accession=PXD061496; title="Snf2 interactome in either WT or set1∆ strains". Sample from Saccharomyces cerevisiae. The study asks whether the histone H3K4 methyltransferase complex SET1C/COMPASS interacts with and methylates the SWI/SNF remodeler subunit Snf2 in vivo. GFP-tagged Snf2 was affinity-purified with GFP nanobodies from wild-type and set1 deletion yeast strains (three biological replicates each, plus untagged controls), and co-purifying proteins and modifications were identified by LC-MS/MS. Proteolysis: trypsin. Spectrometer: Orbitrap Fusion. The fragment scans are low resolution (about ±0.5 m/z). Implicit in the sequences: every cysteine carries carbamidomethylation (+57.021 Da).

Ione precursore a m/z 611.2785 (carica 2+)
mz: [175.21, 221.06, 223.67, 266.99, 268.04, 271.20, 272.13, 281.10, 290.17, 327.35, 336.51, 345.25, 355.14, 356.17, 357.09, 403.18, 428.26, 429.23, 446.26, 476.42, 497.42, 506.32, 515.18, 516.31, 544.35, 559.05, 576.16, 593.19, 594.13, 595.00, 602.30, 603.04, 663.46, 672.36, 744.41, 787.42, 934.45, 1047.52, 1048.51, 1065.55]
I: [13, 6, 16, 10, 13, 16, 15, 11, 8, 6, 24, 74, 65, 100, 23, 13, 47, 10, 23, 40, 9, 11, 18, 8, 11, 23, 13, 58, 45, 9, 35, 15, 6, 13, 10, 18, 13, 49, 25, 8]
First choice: [Formyl]-LEFDQDRDR, probability 80%; or something else, probability 20%
Precursor neutral mass: 1220.542 Da
Identified fragments: y1 at 175.21, b2 at 271.20, y2 at 290.17, y5 2+ at 345.25, y3-H2O at 428.26, y3-H2O iso1 at 429.23, y3 at 446.26, y7 2+ at 476.42, b4-H2O at 515.18, b4-H2O iso1 at 516.31, y4-NH3 at 544.35, parent-H2O 2+ at 602.30, y5-NH3 at 672.36, y6-NH3 at 787.42, y7-NH3 at 934.45, b8 at 1047.52, b8 iso1 at 1048.51